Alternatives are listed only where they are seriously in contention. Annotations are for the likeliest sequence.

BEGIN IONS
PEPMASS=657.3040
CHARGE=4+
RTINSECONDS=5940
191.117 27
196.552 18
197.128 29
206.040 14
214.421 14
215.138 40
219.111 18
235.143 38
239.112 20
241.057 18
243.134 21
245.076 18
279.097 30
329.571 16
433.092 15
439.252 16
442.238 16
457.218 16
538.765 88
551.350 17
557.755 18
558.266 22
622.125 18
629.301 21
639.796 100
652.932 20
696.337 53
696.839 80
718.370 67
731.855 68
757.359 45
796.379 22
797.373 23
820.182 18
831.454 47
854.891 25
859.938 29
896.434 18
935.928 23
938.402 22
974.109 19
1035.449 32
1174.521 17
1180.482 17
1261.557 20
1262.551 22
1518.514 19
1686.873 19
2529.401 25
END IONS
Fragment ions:
538.765: y8++
639.796: y10++ +SD
696.337: y11++ +I
731.855: y12++ +A
796.379: y13++ +E
219.111: b2 +AF
457.218: b4 +TH
558.266: b5 +T
629.301: b6 +A
757.359: b7 +Q
1035.449: b9 +YD
896.434: y7-NH3
1174.521: y9-NH3
1261.557: y10-NH3
191.117: a2
239.112: internal-TH
245.076: internal-DE
279.097: internal-YD
696.839: y11++ iso1
1262.551: y10-NH3 iso1
Candidates, best first:
* AFTHTAQYDEAISDYFRGQYSR	90%
Formula: C117H164N32O38; Calculated mass: 2625.1884 Da; Error: -0.6 ppm; Backbone bonds with an ion: 10 of 21; Measured neutral mass: 2625.187 Da; Stretches of unproven order: A1-F2, T3-H4, Y8-D9, S13-D14, Y15-R22

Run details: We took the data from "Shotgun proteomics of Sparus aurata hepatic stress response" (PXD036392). Sampled organism(s): Sparus aurata. The sample: material: liver; trial: overcrowding; time: 54 days. The digest was prepared with trypsin. What were the spectra measured on? Q Exactive.